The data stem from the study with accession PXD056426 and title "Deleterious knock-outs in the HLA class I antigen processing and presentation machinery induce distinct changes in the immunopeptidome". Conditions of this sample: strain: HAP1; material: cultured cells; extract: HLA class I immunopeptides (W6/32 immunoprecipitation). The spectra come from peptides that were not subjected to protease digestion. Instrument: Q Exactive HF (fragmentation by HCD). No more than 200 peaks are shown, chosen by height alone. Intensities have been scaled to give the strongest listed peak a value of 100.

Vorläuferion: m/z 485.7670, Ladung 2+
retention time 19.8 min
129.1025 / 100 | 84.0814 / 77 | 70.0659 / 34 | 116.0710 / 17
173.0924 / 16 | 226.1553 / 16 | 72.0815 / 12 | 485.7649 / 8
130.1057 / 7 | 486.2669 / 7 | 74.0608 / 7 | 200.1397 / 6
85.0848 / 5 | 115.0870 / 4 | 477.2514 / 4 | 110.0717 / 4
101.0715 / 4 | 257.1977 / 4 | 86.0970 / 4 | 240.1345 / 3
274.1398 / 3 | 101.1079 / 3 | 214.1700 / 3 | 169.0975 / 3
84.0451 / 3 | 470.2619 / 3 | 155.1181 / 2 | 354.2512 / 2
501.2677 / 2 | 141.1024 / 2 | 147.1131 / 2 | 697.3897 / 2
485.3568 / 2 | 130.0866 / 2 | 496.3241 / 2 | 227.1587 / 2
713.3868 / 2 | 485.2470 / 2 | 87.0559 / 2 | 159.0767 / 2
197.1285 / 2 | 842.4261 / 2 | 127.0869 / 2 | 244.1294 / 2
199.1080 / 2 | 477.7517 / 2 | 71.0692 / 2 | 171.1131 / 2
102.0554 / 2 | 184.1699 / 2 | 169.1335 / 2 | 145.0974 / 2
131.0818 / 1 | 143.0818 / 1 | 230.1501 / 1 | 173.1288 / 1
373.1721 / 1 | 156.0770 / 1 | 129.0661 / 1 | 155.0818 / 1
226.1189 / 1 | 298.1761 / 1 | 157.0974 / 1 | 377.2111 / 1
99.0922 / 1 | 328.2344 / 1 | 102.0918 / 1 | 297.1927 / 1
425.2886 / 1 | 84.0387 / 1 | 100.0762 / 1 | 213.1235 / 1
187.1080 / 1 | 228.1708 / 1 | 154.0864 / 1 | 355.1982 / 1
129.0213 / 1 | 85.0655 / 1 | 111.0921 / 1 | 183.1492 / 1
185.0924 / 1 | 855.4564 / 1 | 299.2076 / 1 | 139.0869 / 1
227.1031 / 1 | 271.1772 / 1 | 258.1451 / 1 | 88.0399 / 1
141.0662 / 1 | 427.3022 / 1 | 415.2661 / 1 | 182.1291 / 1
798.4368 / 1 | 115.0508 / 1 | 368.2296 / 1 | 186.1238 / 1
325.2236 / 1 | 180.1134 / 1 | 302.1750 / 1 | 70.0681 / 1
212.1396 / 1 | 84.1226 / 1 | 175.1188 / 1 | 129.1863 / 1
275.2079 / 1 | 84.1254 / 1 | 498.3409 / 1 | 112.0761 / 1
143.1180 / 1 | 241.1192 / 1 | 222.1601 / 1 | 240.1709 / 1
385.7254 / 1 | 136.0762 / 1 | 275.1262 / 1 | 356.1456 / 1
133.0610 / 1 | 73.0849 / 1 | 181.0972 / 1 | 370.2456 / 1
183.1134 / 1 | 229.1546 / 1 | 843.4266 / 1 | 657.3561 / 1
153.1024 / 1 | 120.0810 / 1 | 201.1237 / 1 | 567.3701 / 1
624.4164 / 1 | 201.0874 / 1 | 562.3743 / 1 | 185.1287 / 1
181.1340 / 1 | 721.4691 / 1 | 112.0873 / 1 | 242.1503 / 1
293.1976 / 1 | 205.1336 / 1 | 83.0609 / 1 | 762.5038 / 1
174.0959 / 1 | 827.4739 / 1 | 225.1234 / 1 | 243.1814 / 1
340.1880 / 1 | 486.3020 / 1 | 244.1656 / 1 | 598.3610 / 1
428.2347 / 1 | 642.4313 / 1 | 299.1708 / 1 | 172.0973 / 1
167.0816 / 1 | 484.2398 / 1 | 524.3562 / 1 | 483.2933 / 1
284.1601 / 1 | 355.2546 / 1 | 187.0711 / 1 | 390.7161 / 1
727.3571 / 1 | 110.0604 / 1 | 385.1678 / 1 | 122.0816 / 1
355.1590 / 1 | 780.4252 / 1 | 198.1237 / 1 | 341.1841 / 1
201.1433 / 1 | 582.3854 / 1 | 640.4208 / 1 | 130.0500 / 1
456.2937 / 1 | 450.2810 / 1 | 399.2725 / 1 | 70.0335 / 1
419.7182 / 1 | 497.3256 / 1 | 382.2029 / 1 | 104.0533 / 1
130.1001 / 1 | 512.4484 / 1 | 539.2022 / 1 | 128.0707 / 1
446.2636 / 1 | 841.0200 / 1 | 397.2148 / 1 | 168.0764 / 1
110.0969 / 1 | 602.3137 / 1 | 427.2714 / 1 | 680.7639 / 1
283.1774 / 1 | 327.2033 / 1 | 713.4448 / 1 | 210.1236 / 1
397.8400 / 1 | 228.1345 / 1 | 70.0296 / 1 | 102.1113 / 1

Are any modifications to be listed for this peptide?
No, none to report.

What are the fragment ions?
* 70.0659 = P immonium
* 71.0692 = P immonium+i
* 72.0815 = V immonium
* 73.0849 = V immonium+i
* 74.0608 = T immonium
* 84.0451 = E-H2O immonium
* 84.0814 = K-NH3 immonium
* 88.0399 = D immonium
* 101.1079 = a(1)
* 102.0554 = E immonium
* 102.1113 = a(1)+i
* 116.0710 = y(1)
* 155.0818 = y(2)-H2O
* 173.0924 = y(2)
* 174.0959 = y(2)+i
* 230.1501 = a(2)
* 240.1345 = b(2)-H2O
* 241.1192 = b(2)-NH3
* 258.1451 = b(2)
* 274.1398 = y(3)
* 298.1761 = internal-PVT
* 325.2236 = internal-KPV
* 341.1841 = internal-DKP
* 355.1590 = b(3)-H2O
* 355.1982 = y(4)-H2O
* 356.1456 = b(3)-NH3
* 373.1721 = b(3)
* 390.7161 = b(7)-H2O²⁺
* 419.7182 = b(8)-NH3²⁺
* 428.2347 = b(8)²⁺
* 470.2619 = y(5)
* 477.2514 = parent-NH3²⁺
* 477.7517 = parent-NH3²⁺+i
* 485.7649 = parent²⁺
* 486.2669 = parent²⁺+i
* 501.2677 = b(4)
* 598.3610 = y(6)
* 697.3897 = b(6)
* 713.3868 = y(7)
* 780.4252 = b(7)-H2O
* 798.4368 = b(7)
* 842.4261 = y(8)
* 843.4266 = y(8)+i
* 855.4564 = b(8)

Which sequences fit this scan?
- KEDKPVTGP - near certain

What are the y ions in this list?
y1, y2, y3, y5, y6, y7 and y8.

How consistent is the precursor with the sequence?
Calculation gives m/z 485.7638, hence an error of +6.5 ppm.

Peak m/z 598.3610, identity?
What appears at m/z 598.3610 is y(6), namely the last 6 residues (KPVTGP), charge 1+.

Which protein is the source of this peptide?
Cyclic AMP-dependent transcription factor ATF-6 alpha (ATF6, P18850), residues 149 to 157.